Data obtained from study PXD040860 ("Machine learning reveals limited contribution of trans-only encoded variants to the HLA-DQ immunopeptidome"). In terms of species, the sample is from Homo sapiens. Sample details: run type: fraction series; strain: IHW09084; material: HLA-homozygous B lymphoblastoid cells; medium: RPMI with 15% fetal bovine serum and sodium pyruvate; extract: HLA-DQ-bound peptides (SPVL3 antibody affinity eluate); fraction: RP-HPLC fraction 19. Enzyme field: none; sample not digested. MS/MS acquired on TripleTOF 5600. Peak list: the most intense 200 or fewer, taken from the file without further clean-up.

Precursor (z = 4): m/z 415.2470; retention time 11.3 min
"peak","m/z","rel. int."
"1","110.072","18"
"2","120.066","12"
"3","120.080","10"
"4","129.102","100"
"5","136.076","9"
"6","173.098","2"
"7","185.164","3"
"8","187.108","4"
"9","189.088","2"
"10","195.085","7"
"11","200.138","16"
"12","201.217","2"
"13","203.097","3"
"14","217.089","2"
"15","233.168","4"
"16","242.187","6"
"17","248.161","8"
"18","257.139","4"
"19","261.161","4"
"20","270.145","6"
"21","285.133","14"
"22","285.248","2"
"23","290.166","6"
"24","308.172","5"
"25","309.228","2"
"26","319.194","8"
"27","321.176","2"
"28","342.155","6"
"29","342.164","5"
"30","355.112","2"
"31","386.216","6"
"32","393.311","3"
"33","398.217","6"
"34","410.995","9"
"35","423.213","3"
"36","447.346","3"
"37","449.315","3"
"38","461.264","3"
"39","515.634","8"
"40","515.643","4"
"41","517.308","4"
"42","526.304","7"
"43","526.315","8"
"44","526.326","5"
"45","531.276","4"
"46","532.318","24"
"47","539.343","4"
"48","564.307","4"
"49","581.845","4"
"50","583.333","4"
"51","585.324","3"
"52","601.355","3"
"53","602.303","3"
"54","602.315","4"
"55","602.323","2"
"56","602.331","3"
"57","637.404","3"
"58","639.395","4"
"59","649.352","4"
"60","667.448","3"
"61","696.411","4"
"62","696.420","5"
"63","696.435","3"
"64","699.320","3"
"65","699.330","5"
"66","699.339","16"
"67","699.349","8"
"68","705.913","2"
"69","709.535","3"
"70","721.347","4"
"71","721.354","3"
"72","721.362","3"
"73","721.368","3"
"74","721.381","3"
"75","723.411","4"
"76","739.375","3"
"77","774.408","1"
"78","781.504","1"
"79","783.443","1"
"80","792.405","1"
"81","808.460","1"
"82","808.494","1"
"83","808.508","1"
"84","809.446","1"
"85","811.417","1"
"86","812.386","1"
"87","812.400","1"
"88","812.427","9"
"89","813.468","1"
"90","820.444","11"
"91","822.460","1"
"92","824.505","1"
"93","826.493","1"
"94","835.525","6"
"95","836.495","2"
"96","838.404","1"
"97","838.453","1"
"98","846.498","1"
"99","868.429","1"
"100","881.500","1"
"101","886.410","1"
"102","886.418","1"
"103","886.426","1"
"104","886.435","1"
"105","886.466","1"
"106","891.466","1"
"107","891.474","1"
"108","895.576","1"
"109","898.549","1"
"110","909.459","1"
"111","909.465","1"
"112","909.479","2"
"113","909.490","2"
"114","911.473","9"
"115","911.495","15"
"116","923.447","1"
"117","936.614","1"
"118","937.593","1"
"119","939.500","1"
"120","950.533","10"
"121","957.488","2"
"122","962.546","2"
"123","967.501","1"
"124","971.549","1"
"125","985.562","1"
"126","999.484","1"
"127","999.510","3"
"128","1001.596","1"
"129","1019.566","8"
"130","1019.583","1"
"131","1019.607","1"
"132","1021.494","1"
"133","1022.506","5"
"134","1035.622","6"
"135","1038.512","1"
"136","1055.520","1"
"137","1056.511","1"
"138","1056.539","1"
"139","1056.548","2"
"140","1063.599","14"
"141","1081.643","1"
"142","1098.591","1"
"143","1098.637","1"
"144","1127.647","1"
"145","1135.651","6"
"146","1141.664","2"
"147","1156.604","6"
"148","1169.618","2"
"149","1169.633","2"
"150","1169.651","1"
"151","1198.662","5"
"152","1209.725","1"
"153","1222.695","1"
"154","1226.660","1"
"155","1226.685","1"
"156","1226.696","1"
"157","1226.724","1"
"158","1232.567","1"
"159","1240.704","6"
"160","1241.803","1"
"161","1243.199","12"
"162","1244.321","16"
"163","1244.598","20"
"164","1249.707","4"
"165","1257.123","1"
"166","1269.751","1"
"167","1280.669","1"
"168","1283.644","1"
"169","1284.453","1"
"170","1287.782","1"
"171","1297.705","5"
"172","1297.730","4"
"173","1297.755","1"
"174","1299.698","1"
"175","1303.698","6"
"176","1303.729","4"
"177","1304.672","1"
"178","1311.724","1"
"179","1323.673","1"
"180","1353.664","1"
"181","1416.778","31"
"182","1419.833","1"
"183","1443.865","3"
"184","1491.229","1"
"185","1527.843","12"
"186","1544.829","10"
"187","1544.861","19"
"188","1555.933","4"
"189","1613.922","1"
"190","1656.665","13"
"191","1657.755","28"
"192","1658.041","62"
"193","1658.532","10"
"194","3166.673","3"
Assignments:
| m/z | ion |
|---|---|
| 120.07 | y1+ |
| 248.16 | y2+ |
| 319.19 | y3+ |
| 721.37 | y7+ |
| 962.55 | y9+ |
| 1019.57 | y10+ |
| 386.22 | y11+++ |
| 1303.70 | y12+ |
| 1416.78 | y13+ |
| 1544.86 | y14+ |
| 515.63 | y14+++ |
| 242.19 | b2+ |
| 639.40 | b5+ |
| 696.42 | b6+ |
| 937.59 | b8+ |
| 1240.70 | b11+ |
| 705.91 | b13++ |
| 1527.84 | y14-NH3+ |
| 1222.70 | b11-H2O+ |
| 411.00 | precursor-NH3++++ |
| 308.17 | int HGL |
| 342.16 | int FHG |
| 398.22 | int IFH |
| 526.32 | int KIFH |
| 110.07 | H immonium |
| 120.08 | F immonium |
Shortlist:
#1 IKIFHGLKSTDVAKT: confident, 99%
Modifications: none
Elemental formula: C76H128N20O21
Calculated monoisotopic mass: 1656.9563 Da
Error: +1.6 ppm
Intensity explained: 22%
Protein's organism: Homo sapiens